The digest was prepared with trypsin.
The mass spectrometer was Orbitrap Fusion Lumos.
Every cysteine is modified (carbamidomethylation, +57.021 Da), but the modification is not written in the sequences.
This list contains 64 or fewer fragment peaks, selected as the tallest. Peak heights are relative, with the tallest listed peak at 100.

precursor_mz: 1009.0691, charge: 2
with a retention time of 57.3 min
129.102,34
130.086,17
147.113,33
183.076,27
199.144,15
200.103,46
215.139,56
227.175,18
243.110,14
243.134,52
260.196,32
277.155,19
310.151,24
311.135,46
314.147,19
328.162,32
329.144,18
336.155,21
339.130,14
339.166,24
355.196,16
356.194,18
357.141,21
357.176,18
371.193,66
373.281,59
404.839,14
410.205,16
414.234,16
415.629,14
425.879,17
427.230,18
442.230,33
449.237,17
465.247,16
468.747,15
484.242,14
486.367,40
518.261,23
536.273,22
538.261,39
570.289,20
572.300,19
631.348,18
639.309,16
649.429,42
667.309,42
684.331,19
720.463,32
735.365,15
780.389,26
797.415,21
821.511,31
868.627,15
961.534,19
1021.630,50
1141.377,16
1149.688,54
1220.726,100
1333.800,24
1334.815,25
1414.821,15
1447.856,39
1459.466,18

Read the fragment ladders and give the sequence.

The precursor is at m/z 1009.0691, its charge is 2+, and its neutral mass is 2016.124 Da.

With water plus a proton (19.018) as the starting point, the y ladder from the C-terminus reads:
y1 147.113: +128.095 = K
y2 260.196: +113.083 = L/I
y3 373.281: +113.085 = L/I
y4 486.367: +113.086 = L/I
y5 649.429: +163.062 = Y
y6 720.463: +71.034 = A
y7 821.511: +101.048 = T
y9 1021.630: +200.119 = a mass that would fit L/I + S, or T + V
y10 1149.688: +128.058 = Q
y11 1220.726: +71.038 = A
y12 1333.800: +113.074 = L/I
y13 1447.856: +114.056 = N
From the last y ion to the intact peptide (MH+): 569.27 = unidentified residues

b-ion ladder, read starting at the N-terminus, from a single proton (1.007):
b2 243.134: +242.127 = a mass that would fit E + L/I, or K + N
b3 371.193: +128.059 = Q
b4 442.230: +71.037 = A
b5 570.289: +128.059 = Q
b6 684.331: +114.042 = N
b7 797.415: +113.084 = L/I

Reading, N- to C-terminus: <gap 242.127>QAQNLAQ<gap 200.119>TAYLLLK (unresolved stretches are given as masses). I and L are not distinguished.

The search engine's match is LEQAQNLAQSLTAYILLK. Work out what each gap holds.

LE accounts for the 242.127 gap (calc. 242.127).
SL accounts for the 200.119 gap (calc. 200.116).
The peptide's calculated mass is 2016.126 Da.

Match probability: 99%
Fragment assignments: y1-H2O 129.102, y1-NH3 130.086, y1 147.113, QA internal 200.103, a2 215.139, IL internal 227.175, QN internal 243.110, b2 243.134, y2 260.196, YI internal 277.155, EQA-H2O internal 311.135, AQN internal 314.147, QAQ internal 328.162, EQA internal 329.144, TAY internal 336.155, QNL internal 356.194, b3 371.193, y3 373.281, a4 414.234, AQNL internal 427.230, b4 442.230, LTAY internal 449.237, y4 486.367, b5 570.289, y5 649.429, b6-NH3 667.309, b6 684.331, y6 720.463, b7-NH3 780.389, b7 797.415, y7 821.511, y9 1021.630, y10 1149.688, y11 1220.726, y12 1333.800, y13 1447.856